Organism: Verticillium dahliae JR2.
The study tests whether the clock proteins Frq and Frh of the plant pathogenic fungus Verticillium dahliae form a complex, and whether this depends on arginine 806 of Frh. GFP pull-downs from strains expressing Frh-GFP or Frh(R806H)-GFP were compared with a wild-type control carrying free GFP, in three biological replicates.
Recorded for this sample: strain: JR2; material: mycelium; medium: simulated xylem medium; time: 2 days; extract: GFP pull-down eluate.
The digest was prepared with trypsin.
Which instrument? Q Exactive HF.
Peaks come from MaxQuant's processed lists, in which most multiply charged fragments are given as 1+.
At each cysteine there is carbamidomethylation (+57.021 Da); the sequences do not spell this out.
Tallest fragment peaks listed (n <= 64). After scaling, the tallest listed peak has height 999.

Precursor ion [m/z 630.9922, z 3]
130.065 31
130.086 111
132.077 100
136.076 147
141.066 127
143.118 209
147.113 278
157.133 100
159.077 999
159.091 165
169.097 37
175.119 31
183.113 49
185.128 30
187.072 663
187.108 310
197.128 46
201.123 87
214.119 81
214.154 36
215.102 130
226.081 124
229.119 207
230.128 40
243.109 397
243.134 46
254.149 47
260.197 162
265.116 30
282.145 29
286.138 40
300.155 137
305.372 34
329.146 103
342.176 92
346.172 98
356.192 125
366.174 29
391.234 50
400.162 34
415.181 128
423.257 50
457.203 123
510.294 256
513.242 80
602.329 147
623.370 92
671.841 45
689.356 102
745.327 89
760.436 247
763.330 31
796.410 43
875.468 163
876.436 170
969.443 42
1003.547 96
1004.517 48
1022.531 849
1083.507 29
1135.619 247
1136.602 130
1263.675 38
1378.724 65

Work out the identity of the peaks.
| m/z | ion |
|---|---|
| 130.086 | y1-NH3 |
| 136.076 | imm Y |
| 147.113 | y1 |
| 157.133 | internal AL-CO |
| 159.077 | a2 |
| 183.113 | internal IS-H2O |
| 185.128 | internal AL |
| 187.072 | b2 |
| 187.108 | internal DV-CO |
| 201.123 | internal IS |
| 214.119 | internal VN |
| 215.102 | internal DV |
| 229.119 | internal LD |
| 243.109 | internal NQ |
| 260.197 | y2 |
| 282.145 | b3-H2O |
| 300.155 | b3 |
| 329.146 | internal DVN |
| 342.176 | internal VNQ |
| 356.192 | internal NQI |
| 366.174 | internal DHI |
| 400.162 | internal FDH |
| 415.181 | b4 |
| 423.257 | y3 |
| 457.203 | internal DVNQ |
| 510.294 | y4 |
| 513.242 | internal IFDH |
| 623.370 | y5 |
| 689.356 | y11^2 |
| 760.436 | y6 |
| 796.410 | y13^2 |
| 875.468 | y7 |
| 1004.517 | y8-H2O |
| 1022.531 | y8 |
| 1135.619 | y9 |
| 1263.675 | y10 |

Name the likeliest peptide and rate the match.
DALDVNQIFDHISYLK [confident]

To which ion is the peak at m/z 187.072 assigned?
The annotation at m/z 187.072 is b2, which stands for the first 2 residues (DA), charge 1+.